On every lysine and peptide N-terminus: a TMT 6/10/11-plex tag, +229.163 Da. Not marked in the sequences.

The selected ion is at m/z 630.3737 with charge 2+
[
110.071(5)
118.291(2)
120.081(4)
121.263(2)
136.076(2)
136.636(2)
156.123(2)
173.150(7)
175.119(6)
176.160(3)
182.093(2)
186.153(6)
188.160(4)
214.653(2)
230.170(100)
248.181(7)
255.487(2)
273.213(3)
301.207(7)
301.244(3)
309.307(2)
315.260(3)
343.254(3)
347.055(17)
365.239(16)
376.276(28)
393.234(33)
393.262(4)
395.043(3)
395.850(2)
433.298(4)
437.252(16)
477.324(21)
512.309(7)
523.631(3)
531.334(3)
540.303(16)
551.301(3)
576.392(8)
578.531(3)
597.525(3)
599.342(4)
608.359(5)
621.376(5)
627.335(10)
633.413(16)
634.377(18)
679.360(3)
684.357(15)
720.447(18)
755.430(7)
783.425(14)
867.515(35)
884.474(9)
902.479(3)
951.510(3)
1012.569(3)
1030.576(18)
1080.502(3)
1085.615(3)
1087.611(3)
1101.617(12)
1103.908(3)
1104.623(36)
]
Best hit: YFSGVTK (confidence 0.99)
Modified residues: only the fixed ones; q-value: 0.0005; Residues whose order the peaks leave open: none
Ion assignments: 120.081 [imm(F)]; 136.076 [imm(Y)]; 230.170 [tag ion]; 365.239 [a1+]; 376.276 [y1+]; 393.234 [b1+]; 477.324 [y2+]; 512.309 [a2+]; 540.303 [b2+]; 576.392 [y3+]; 599.342 [a3+]; 627.335 [b3+]; 633.413 [y4+]; 684.357 [b4+]; 720.447 [y5+]; 755.430 [a5+]; 783.425 [b5+]; 867.515 [y6+]; 884.474 [b6+]

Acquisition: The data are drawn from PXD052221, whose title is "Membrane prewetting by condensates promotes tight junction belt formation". This sample is of Canis lupus familiaris origin. The sample: strain: MDCK-II. Digestion of the proteins employed trypsin. Note that the instrument was Orbitrap Fusion Lumos.